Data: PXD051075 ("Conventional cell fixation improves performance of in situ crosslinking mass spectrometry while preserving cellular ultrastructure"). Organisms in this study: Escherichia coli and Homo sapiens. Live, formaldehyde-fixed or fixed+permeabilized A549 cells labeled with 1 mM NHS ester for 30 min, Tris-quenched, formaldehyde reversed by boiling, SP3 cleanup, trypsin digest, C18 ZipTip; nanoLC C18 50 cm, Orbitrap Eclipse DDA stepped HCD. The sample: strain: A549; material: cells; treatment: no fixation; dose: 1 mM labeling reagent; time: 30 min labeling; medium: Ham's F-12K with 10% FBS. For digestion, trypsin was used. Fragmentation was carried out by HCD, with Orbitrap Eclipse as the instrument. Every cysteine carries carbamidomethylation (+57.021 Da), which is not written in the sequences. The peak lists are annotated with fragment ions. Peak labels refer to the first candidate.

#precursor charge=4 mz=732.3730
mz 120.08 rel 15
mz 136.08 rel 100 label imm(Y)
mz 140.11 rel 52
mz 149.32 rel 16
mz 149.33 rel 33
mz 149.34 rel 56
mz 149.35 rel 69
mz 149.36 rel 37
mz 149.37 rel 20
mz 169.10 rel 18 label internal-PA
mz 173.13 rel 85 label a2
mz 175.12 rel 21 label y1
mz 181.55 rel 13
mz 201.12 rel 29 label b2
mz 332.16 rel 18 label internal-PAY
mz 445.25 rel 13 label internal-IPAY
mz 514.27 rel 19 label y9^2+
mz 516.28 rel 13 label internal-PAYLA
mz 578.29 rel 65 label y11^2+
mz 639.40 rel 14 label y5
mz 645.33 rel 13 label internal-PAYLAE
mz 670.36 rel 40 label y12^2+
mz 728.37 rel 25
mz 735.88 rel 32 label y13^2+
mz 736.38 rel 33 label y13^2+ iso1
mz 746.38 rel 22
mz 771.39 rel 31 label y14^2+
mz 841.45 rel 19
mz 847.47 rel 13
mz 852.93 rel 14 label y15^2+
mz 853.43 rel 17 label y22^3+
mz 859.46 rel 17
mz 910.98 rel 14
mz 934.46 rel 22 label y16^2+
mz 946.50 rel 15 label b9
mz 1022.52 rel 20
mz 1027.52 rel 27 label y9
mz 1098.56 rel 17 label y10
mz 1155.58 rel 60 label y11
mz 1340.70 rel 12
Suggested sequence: SIPAYLAETLYYAMK(prop)GAGTDDHTLIR
Probability: 0.90
Molecular formula: C132H204N32O41S; Precursor mass error: +1.6 ppm; Share of listed intensity explained: 61%; Bond coverage: 13 of 25; Protein: Annexin A5 (ANXA5, P08758); Location: 246-271; Neutral mass: 2925.463 Da; Residues whose order the peaks leave open: S1-I2, P3-A4, Y5-T9, G18-D21, H22-I25